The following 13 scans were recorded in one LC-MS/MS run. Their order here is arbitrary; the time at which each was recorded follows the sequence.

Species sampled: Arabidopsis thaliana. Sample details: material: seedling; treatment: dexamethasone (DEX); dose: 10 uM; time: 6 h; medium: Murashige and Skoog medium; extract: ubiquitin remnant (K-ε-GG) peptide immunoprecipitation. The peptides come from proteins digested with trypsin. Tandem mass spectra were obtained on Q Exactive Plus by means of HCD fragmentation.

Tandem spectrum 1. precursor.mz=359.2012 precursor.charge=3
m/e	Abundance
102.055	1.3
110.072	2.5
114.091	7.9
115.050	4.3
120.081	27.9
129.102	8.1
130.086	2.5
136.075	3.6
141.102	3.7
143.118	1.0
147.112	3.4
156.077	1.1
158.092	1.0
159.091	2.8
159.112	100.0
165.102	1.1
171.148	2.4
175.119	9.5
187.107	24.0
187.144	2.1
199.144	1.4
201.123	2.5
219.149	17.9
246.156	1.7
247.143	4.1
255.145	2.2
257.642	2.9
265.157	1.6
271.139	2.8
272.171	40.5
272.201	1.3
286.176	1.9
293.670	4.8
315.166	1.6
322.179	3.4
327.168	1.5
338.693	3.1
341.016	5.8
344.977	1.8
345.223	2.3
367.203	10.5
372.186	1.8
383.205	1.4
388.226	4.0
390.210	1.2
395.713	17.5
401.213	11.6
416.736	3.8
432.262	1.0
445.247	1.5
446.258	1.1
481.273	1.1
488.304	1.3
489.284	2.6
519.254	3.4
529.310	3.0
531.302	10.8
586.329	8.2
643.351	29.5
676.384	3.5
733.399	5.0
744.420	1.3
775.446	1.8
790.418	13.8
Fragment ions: 102.055 E immonium, 120.081 F immonium, 158.092 y1-NH3, 159.112 a2, 171.148 VV-CO internal, 175.119 y1, 187.107 b2, 199.144 VV internal, 219.149 VF-CO internal, 247.143 VF internal, 255.145 y2-NH3, 272.171 y2, 286.176 b3, 322.179 y4++, 372.186 K[GG]E internal, 383.205 y3-H2O, 390.210 FK[GG] internal, 395.713 y5++, 401.213 y3, 445.247 y6++, 489.284 VFK[GG] internal, 519.254 FK[GG]E internal, 643.351 y4, 790.418 y5
Best match: SVVFK[GG]EPR
Est. probability: 0.99
Close rivals: none
Retention time: 23.9 min

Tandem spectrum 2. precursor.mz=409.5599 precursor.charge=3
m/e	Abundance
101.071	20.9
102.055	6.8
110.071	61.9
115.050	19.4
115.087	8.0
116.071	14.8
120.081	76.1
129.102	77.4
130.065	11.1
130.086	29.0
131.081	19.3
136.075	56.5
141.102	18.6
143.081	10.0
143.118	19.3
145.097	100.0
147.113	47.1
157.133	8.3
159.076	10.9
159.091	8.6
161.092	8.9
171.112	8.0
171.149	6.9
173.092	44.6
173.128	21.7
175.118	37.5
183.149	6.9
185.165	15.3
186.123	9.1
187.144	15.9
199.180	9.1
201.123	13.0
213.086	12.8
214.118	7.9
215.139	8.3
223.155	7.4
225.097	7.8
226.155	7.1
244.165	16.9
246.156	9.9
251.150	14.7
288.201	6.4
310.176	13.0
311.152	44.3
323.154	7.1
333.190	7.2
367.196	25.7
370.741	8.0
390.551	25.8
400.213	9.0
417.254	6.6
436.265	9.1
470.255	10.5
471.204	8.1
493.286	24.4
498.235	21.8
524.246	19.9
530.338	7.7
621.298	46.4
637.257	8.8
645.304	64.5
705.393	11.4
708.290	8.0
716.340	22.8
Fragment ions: 110.071 H immonium, 120.081 F immonium, 175.118 y1, 311.152 y5++, 493.286 b3, 524.246 y4, 621.298 y5
Best match: IK[GG]HLPDFSR
Est. probability: 0.95
Close rivals: none
Retention time: 32.7 min

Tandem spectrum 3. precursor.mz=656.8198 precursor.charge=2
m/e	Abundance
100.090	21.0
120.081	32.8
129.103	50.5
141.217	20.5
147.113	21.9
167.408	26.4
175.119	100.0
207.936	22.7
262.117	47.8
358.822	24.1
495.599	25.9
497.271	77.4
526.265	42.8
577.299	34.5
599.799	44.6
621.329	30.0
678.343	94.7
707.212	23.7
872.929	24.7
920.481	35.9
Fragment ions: 120.081 F immonium, 129.103 y1-H2O, 147.113 y1, 262.117 b2, 526.265 y9++, 577.299 y6, 678.343 y7, 920.481 y8
Best match: FNMK[GG]TGSASQK
Est. probability: 0.99
Close rivals: none
Retention time: 12.1 min

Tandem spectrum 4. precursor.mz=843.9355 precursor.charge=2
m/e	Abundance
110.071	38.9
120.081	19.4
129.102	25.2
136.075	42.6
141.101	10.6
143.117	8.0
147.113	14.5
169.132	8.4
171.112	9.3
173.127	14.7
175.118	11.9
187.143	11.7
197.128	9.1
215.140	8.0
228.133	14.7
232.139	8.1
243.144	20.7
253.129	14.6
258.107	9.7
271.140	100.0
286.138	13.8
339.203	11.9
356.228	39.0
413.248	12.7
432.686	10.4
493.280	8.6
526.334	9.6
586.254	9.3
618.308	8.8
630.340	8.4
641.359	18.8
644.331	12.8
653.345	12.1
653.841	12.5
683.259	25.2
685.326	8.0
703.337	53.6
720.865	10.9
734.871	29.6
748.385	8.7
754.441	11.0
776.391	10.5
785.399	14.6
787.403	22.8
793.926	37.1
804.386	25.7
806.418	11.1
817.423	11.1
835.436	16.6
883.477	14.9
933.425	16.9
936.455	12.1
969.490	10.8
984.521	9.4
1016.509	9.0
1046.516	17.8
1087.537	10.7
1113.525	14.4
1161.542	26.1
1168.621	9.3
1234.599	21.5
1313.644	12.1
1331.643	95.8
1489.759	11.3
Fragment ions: 110.071 H immonium, 136.075 Y immonium, 143.117 GL-CO internal, 171.112 GL internal, 286.138 GLD internal, 339.203 b2-NH3, 356.228 b2, 413.248 b3, 526.334 b4, 641.359 b5, 644.331 b11-H2O++, 653.345 b11++, 653.841 b11++ isotope, 685.326 y6-H2O, 703.337 y6, 734.871 b12++, 754.441 b6, 776.391 b13-H2O++, 785.399 b13++, 787.403 y13++, 804.386 y7, 835.436 p-NH3++, 883.477 b7, 933.425 y8, 984.521 b8, 1046.516 y9, 1161.542 y10, 1168.621 b10, 1313.644 y12-H2O, 1331.643 y12
Best match: LK[GG]GLDIETPSHYTV
Est. probability: 0.99
Close rivals: none
Retention time: 65.8 min

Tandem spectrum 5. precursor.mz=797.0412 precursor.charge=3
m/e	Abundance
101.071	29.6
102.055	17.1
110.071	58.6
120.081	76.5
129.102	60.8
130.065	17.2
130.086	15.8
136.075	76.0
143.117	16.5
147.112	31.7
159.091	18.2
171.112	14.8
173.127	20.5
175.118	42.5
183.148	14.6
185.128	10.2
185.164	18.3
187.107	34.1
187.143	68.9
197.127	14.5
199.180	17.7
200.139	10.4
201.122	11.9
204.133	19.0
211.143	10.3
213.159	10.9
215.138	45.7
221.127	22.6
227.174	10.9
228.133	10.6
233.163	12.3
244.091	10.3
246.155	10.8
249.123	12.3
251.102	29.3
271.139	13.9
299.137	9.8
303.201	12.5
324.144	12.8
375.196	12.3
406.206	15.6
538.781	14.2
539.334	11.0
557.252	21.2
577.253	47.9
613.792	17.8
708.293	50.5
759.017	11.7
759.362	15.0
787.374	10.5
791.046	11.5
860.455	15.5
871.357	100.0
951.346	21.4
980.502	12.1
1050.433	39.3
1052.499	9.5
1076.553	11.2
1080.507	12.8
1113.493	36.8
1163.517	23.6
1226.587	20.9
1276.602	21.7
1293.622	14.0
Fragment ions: 101.071 Q immonium, 102.055 E immonium, 136.075 Y immonium, 175.118 y1, 246.155 y2, 251.102 a2, 375.196 y3, 557.252 y8++, 577.253 y5, 613.792 y9++, 708.293 y6, 871.357 y7, 1050.433 b9, 1113.493 y8, 1163.517 b10, 1226.587 y9, 1276.602 b11
Best match: DYQDDKADVILK[GG]YMSDEAR
Est. probability: 0.99
Close rivals: none
Retention time: 78.1 min

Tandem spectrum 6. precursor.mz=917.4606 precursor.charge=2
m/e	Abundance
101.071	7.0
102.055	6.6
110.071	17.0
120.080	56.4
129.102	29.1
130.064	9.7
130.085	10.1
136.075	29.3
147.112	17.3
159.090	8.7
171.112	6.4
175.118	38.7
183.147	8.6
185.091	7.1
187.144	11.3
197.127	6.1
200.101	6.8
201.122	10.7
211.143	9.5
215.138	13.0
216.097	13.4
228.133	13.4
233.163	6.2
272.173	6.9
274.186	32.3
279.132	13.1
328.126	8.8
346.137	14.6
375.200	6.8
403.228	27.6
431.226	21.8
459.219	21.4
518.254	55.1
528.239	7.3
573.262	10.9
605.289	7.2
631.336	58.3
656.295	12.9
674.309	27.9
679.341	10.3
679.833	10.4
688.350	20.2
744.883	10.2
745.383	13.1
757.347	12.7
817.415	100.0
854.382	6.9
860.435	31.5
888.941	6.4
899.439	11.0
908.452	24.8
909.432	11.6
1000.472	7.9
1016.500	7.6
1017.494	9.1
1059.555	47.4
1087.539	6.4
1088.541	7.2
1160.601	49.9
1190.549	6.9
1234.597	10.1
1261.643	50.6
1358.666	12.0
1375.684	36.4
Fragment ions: 101.071 Q immonium, 102.055 E immonium, 120.080 F immonium, 159.090 W immonium, 175.118 y1, 216.097 NT internal, 228.133 LN internal, 274.186 y2, 328.126 b3-H2O, 346.137 b3, 375.200 FLN internal, 403.228 y3, 431.226 a4, 459.219 b4, 518.254 y4, 573.262 b5, 631.336 y5, 656.295 b6-H2O, 674.309 b6, 679.341 y10-H2O++, 679.833 y10-NH3++, 688.350 y10++, 744.883 y11++, 745.383 y11++ isotope, 757.347 b7-H2O, 817.415 y6, 908.452 p-H2O++, 1000.472 b8-NH3, 1017.494 b8, 1059.555 y7, 1160.601 y8, 1261.643 y9, 1358.666 y10-NH3, 1375.684 y10
Best match: [Gln->pyro-Glu]-QSFLNTTK[GG]WIDEVR
Est. probability: 0.99
Close rivals: none
Retention time: 84.8 min

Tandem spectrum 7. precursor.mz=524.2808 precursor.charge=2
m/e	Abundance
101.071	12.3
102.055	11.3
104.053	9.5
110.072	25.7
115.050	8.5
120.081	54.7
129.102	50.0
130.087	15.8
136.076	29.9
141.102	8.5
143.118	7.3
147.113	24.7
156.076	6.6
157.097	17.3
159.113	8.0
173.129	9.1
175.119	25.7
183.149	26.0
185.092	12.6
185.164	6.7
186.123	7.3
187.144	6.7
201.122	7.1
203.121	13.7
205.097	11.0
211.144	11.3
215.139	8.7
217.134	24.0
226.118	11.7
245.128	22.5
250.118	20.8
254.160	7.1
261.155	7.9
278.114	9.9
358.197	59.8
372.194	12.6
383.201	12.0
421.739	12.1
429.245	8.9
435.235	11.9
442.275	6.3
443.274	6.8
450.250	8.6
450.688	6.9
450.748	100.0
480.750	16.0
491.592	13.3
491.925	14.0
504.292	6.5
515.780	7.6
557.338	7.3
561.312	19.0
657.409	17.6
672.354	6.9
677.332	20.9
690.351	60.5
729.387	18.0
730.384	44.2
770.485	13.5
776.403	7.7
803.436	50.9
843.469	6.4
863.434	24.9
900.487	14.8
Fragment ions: 102.055 E immonium, 120.081 F immonium, 175.119 y1, 217.134 a2, 245.128 b2, 450.748 y7++, 561.312 y4, 690.351 y5, 803.436 y6, 900.487 y7
Best match: FPIESK[GG]GR
Est. probability: 0.98
Close rivals: none
Retention time: 19.4 min

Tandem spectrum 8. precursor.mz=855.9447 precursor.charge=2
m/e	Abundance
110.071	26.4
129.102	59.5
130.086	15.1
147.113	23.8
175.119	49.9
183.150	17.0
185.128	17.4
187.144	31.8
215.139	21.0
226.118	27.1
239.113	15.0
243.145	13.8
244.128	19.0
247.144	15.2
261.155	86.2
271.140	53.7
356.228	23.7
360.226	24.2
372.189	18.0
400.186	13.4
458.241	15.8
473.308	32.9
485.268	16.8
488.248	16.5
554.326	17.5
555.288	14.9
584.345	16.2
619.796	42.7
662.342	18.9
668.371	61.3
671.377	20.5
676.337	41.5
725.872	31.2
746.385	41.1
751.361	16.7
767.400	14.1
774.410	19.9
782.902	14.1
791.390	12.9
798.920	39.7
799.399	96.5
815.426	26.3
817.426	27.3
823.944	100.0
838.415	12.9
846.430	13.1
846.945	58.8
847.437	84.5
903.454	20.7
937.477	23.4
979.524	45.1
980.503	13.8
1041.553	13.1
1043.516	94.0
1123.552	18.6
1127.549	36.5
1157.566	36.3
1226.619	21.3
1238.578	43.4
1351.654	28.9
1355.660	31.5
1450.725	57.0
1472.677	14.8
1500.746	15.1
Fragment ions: 110.071 H immonium, 129.102 y1-H2O, 130.086 y1-NH3, 147.113 y1, 243.145 y2-H2O, 244.128 y2-NH3, 261.155 y2, 356.228 b2, 360.226 y3, 372.189 K[GG]E internal, 473.308 y4, 485.268 b3, 584.345 b4, 619.796 b9++, 671.377 b5, 676.337 b10++, 725.872 b11++, 774.410 y6, 782.902 b12++, 791.390 b6-NH3, 799.399 y12++, 846.945 p-H2O++, 847.437 p-NH3++, 903.454 y7, 937.477 b7, 1123.552 b8, 1127.549 y9, 1226.619 y10, 1238.578 b9, 1351.654 b10, 1355.660 y11, 1450.725 b11
Best match: IK[GG]EVSHEWDLVNK
Est. probability: 0.99
Close rivals: none
Retention time: 40.6 min

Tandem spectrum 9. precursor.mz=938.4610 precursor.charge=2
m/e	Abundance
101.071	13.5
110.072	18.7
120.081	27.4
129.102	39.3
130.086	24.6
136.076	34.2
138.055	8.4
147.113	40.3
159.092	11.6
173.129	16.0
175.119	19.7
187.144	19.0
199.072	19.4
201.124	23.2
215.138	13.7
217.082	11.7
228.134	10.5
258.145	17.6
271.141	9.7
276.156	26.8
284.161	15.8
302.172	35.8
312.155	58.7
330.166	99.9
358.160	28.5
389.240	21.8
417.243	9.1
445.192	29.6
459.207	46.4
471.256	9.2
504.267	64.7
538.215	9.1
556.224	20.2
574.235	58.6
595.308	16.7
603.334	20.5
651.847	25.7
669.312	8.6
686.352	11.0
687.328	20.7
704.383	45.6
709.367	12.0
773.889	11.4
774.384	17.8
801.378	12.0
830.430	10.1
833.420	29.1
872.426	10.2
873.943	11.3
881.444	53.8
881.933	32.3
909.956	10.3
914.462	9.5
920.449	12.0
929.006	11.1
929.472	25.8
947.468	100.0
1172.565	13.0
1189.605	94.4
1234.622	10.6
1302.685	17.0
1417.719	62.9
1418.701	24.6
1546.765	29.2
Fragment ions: 129.102 y1-H2O, 130.086 y1-NH3, 147.113 y1, 173.129 SL-CO internal, 199.072 b2-H2O, 201.124 SL internal, 217.082 b2, 258.145 y2-H2O, 276.156 y2, 302.172 a3, 312.155 b3-H2O, 330.166 b3, 358.160 LED internal, 389.240 y3, 445.192 SLED internal, 459.207 b4, 471.256 DIK[GG] internal, 504.267 y4, 556.224 b5-H2O, 574.235 b5, 595.308 y9++, 603.334 y5, 651.847 y10++, 669.312 b6-H2O, 687.328 b6, 704.383 y6, 709.367 y11++, 773.889 y12++, 774.384 y12++ isotope, 830.430 y13++, 833.420 y7, 873.943 y14++, 947.468 y8, 1189.605 y9, 1302.685 y10, 1417.719 y11, 1546.765 y12
Best match: [Acetyl]-SSLEDIK[GG]NETVDLEK
Est. probability: 0.99
Close rivals: none
Retention time: 77.2 min

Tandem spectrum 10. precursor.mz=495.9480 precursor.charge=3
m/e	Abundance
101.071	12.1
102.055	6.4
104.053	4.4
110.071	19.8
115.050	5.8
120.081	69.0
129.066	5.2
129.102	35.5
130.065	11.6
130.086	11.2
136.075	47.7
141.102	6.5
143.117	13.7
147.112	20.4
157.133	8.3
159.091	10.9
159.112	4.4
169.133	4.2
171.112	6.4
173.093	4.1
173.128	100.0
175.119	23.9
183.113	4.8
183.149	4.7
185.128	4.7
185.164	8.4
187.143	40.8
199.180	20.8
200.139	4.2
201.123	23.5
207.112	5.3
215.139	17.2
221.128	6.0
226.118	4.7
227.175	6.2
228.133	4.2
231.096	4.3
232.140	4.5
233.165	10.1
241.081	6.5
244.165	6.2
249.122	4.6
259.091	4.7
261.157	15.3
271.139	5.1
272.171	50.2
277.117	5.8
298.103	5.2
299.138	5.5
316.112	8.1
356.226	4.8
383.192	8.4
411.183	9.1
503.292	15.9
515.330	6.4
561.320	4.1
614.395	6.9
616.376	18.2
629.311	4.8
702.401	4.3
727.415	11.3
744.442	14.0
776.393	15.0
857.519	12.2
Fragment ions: 101.071 Q immonium, 102.055 E immonium, 129.102 y1-H2O, 130.086 y1-NH3, 147.112 y1, 173.128 a2, 183.113 b2-H2O, 201.123 b2, 261.157 y2, 298.103 EEG-H2O internal, 316.112 EEG internal, 503.292 y3, 616.376 y4, 629.311 b6, 727.415 y5-NH3, 744.442 y5, 857.519 y6
Best match: SIEEGLLQLK[GG]NK
Est. probability: 0.99
Close rivals: none
Retention time: 62.1 min

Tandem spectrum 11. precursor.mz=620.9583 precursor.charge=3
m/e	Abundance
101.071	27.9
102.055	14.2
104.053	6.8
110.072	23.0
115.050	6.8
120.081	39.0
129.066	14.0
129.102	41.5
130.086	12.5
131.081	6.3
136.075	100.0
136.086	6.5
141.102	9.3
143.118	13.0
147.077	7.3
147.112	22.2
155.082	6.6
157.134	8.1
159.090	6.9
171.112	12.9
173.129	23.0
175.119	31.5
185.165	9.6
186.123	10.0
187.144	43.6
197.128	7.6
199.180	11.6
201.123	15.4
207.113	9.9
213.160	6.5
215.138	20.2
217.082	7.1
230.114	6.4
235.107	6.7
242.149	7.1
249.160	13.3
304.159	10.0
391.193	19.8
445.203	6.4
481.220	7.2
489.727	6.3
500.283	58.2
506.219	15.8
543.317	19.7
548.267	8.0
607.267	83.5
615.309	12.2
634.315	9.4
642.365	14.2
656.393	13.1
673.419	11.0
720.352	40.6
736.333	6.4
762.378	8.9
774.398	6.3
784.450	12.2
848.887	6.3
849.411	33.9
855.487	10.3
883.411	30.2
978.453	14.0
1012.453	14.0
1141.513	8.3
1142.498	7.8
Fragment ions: 101.071 Q immonium, 102.055 E immonium, 136.075 Y immonium, 173.129 a2, 175.119 y1, 187.144 IT-CO internal, 197.128 IT-H2O internal, 201.123 b2, 215.138 IT internal, 217.082 TD internal, 304.159 y2, 391.193 y3, 445.203 SDK[GG] internal, 481.220 b7-NH3++, 489.727 b7++, 506.219 y4, 607.267 y5, 720.352 y6, 849.411 b6, 883.411 y7, 978.453 b7, 1012.453 y8, 1141.513 b8
Best match: LSDK[GG]YQEYITDSER
Est. probability: 0.99
Close rivals: none
Retention time: 52.7 min

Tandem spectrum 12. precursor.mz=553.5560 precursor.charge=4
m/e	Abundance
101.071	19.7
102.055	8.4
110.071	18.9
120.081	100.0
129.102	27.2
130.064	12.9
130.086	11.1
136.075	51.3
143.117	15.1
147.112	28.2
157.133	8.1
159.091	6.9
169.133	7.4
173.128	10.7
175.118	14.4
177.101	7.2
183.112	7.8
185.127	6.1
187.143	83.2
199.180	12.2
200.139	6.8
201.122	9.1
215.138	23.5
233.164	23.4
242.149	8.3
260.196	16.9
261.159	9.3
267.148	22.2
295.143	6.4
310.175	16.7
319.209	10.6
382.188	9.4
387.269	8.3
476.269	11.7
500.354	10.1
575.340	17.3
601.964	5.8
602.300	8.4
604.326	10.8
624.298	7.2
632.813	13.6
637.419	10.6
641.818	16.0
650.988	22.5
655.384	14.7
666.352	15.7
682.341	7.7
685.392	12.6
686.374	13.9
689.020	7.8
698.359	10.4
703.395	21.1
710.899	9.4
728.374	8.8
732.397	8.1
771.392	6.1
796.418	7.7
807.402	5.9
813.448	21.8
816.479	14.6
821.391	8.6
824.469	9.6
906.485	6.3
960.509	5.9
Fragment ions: 101.071 Q immonium, 110.071 H immonium, 120.081 F immonium, 129.102 y1-H2O, 130.086 y1-NH3, 147.112 y1, 260.196 y2, 382.188 b3, 476.269 y4, 575.340 y5, 632.813 b11-H2O++, 641.818 b11++, 686.374 y6-NH3, 698.359 b12++, 703.395 y6, 771.392 b5, 816.479 y7
Best match: MLHFK[GG]PGGVNSIIQVTDLK
Est. probability: 0.99
Close rivals: none
Retention time: 75.7 min

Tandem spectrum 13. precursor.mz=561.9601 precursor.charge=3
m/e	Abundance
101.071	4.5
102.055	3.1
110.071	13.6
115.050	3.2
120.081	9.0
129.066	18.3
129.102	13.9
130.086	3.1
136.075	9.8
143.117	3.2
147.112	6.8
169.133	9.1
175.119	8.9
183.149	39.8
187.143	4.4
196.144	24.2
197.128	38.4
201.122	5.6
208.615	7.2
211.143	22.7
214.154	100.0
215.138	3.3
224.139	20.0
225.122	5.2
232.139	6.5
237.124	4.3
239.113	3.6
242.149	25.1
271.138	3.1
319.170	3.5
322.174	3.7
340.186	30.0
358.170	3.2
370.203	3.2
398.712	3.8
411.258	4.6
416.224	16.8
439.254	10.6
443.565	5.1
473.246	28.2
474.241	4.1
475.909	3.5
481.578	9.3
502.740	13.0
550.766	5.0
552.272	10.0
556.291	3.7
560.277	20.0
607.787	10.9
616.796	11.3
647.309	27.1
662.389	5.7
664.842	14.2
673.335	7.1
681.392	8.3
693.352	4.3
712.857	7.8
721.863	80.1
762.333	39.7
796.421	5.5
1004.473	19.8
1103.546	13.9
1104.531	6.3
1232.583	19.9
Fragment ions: 101.071 a1, 102.055 E immonium, 175.119 y1, 183.149 IP-CO internal, 208.615 y4++, 211.143 IP internal, 214.154 a2, 224.139 b2-H2O, 225.122 b2-NH3, 232.139 y2, 237.124 y5++, 242.149 b2, 319.170 y3, 322.174 b3-NH3, 340.186 PIE internal, 358.170 K[GG]D internal, 416.224 y4, 439.254 PIEV internal, 473.246 y5, 481.578 y13+++, 502.740 y9++, 552.272 y10++, 560.277 y6, 607.787 y11-H2O++, 616.796 y11++, 647.309 y7, 662.389 b6-H2O, 673.335 y12++, 681.392 PIEVK[GG] internal, 712.857 y13-H2O++, 721.863 y13++, 762.333 y8, 796.421 PIEVK[GG]D internal, 1004.473 y9, 1103.546 y10, 1232.583 y11
Best match: QIPIEVK[GG]DSSGPSGR
Est. probability: 0.99
Close rivals: none
Retention time: 36.3 min